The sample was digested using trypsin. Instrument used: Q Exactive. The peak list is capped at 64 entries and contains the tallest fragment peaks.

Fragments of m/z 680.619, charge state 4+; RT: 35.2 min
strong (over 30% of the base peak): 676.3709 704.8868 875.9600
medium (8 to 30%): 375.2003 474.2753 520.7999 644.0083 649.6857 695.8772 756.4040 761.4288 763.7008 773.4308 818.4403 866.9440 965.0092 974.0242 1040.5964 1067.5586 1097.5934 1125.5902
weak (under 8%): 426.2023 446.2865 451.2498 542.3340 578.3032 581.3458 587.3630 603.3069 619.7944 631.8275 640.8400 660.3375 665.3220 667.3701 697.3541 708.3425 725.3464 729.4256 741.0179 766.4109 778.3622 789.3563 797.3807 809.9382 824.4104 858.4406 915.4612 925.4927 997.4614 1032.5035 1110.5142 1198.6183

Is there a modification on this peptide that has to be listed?
None to report.

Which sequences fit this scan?
IFNVLGEPVDNLGPVDTRTTSPIHK
Estimated probability: 0.99
Other possibilities: none

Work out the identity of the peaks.
704.8868 y13²⁺
875.9600 y16²⁺
676.3709 y12²⁺
974.0242 y18²⁺
520.7999 y9²⁺
649.6857 y18³⁺
818.4403 y15²⁺
761.4288 y14²⁺
866.9440 y16-H2O²⁺
773.4308 b7
1040.5964 y9
474.2753 b4
756.4040 b7-NH3
695.8772 y13-H2O²⁺
375.2003 b3
1067.5586 b10-NH3
965.0092 y18-H2O²⁺
925.4927 y17²⁺
587.3630 b5
578.3032 y10²⁺
426.2023 internal-PVDN
766.4109 y7-NH3
1198.6183 b11
451.2498 y12³⁺
809.9382 y15-NH3²⁺
581.3458 y5
858.4406 b24³⁺
667.3701 y12-H2O²⁺

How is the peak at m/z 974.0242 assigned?
The identity of the m/z 974.0242 peak is y18²⁺: the last 18 residues (PVDNLGPVDTRTTSPIHK), charge 2+.

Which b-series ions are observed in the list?
b3, b4, b5, b7, b11 and b24.

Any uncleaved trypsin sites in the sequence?
Uncut after R18; total 1.

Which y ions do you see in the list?
y5, y9, y10, y12, y13, y14, y15, y16, y17 and y18.